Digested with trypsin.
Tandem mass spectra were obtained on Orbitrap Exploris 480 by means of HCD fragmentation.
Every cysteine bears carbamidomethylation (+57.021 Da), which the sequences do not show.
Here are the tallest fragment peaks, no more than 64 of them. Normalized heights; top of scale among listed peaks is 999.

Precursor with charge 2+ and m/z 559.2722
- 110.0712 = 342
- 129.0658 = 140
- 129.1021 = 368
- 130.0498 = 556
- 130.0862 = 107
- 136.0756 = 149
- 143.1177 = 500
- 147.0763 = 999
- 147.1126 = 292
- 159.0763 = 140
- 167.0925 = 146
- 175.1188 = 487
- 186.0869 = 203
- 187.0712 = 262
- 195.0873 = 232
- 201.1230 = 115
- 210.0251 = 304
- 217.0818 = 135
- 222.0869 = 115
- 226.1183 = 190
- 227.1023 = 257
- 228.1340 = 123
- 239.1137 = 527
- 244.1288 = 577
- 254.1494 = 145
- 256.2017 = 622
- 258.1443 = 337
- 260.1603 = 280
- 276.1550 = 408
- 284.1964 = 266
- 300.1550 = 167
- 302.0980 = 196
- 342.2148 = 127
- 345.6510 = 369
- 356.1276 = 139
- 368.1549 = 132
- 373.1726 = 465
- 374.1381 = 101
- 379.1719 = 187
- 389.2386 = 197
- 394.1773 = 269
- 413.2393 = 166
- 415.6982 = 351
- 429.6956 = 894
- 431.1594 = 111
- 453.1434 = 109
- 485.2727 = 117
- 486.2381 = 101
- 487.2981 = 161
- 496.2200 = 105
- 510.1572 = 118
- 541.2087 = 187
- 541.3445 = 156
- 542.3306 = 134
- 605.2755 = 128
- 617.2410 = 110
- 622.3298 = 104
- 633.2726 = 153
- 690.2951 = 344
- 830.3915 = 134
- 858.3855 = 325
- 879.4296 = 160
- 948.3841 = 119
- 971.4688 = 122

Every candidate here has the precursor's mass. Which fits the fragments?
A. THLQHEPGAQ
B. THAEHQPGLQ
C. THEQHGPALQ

C, THEQHGPALQ. Tally of matched b and y ions: 5 for A, 8 for B and 16 for C.

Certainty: 0.99
What each peak is:
- H immonium, 110.0712
- y(1)-H2O, 129.0658
- y(1)-NH3, 130.0498
- y(1), 147.0763
- internal-GPA, 226.1183
- b(2), 239.1137
- y(2), 260.1603
- b(6)^2+, 345.6510
- b(3), 368.1549
- b(7)^2+, 394.1773
- b(8)^2+, 429.6956
- y(5), 485.2727
- b(9)^2+, 486.2381
- b(4), 496.2200
- a(5), 605.2755
- y(6), 622.3298
- b(5), 633.2726
- b(6), 690.2951
- a(8), 830.3915
- b(8), 858.3855
- y(8), 879.4296
- b(9), 971.4688